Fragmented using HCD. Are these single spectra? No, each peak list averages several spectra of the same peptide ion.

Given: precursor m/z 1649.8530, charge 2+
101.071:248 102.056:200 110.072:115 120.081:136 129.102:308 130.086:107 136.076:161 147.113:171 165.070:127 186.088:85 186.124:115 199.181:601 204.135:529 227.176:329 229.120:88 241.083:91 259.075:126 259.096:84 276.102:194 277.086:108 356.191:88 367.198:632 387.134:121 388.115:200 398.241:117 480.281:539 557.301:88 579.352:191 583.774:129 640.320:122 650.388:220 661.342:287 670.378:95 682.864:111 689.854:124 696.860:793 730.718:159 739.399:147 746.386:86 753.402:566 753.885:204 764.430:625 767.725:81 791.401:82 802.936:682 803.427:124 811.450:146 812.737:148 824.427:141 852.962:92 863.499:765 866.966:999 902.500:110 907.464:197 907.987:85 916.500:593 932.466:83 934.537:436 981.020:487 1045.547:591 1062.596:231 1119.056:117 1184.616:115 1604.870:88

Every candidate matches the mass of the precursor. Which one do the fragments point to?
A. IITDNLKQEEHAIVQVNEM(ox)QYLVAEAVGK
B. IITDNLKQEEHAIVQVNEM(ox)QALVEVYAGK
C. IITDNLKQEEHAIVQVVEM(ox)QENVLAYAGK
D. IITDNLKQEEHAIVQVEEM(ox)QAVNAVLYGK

Candidate D.

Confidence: very strong
Marked peaks:
immonium Q 101.071
immonium E 102.056
immonium H 110.072
y1-H2O 129.102
y1-NH3 130.086
immonium Y 136.076
y1 147.113
internal-NA 186.088
y2-H2O 186.124
a2 199.181
y2 204.135
b2 227.176
internal-VE 229.120
internal-EE-H2O 241.083
internal-EM(ox)-H2O 259.075
internal-EE 259.096
internal-M(ox)Q 276.102
internal-EM(ox) 277.086
internal-AVNA 356.191
y3 367.198
internal-NAVL 398.241
y4 480.281
y5 579.352
y6 650.388
b6 670.378
y7 764.430
b14^2 802.936
b14^2 isotope 803.427
y8 863.499
b15^2 866.966
b16-NH3^2 907.987
b16^2 916.500
y9 934.537
b17^2 981.020
b18^2 1045.547
y10 1062.596
b19^2 1119.056
b10 1184.616
b14 1604.870